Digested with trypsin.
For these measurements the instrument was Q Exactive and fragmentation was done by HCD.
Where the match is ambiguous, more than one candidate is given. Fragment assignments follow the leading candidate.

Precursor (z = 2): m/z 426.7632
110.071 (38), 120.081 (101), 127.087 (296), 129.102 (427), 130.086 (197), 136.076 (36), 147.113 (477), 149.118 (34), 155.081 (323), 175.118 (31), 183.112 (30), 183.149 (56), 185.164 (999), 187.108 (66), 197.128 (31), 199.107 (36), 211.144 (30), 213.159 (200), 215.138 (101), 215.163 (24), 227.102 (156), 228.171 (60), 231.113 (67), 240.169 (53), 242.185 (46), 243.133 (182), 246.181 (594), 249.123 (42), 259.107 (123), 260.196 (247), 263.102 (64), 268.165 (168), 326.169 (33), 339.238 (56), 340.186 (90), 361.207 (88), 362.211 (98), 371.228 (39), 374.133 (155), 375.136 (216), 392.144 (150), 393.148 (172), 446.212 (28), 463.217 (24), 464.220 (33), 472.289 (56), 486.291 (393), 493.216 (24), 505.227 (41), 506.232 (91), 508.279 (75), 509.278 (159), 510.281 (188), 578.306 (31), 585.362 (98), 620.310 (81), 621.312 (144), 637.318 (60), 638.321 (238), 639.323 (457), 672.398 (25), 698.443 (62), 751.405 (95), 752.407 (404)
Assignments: 147.113 -> y1; 260.196 -> y2; 486.291 -> y4; 585.362 -> y5; 698.443 -> y6; 155.081 -> b2; 268.165 -> b3; 129.102 -> y1-H2O; 130.086 -> y1-NH3; 242.185 -> y2-H2O; 371.228 -> y3-H2O; 127.087 -> a2; 240.169 -> a3; 326.169 -> int. VPE; 340.186 -> int. PEL
Candidate: GPLVPELK
Certainty: very strong
Formula: C40H69N9O11 | Intensity explained: 32% | Bonds covered: 5 of 7 | Observed mass: 851.512 Da | Cleavage: one end was not made by the enzyme